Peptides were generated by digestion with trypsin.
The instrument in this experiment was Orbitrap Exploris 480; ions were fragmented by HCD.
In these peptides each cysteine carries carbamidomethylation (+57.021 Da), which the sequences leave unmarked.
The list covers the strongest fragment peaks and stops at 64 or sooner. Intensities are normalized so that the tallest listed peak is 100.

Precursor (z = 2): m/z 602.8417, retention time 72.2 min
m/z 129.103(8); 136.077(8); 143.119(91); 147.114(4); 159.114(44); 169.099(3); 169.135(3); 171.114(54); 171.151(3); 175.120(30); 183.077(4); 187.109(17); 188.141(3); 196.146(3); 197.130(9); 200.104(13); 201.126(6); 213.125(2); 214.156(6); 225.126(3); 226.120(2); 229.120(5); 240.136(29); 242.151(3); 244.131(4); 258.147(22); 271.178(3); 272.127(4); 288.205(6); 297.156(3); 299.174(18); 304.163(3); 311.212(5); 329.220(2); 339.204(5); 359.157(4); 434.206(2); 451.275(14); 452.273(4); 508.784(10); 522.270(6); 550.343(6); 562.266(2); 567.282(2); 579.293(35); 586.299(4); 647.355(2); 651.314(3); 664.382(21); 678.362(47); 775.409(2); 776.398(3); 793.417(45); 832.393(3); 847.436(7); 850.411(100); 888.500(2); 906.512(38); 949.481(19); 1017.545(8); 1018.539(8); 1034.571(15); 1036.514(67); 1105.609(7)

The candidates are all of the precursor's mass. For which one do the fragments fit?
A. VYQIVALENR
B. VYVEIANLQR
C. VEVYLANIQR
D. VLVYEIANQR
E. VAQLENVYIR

VAQLENVYIR, candidate E.

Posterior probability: 0.99
Peaks accounted for: y1 +R 175.12 | y2 +I 288.21 | y4 +VY 550.34 | y5 +N 664.38 | y7 +LE 906.51 | y8 +Q 1034.57 | y9 +A 1105.61 | b2 +VA 171.11 | b3 +Q 299.17 | y5-NH3 647.36 | y6-H2O 775.41 | y6-NH3 776.40 | y7-H2O 888.50 | y8-NH3 1017.55 | y8-H2O(2+) 508.78 | a2 143.12 | a3 271.18 | AQ internal 200.10 | QL-CO internal 214.16 | QL internal 242.15 | imm Y 136.08
Likely also present: AVSVGDVGAFER/2 at m/z 603.82, with b3 258.15 | y2 304.16 | y4 522.27 | y5 579.29 | y6 678.36 | y8 850.41 | y9 949.48 | y10 1036.51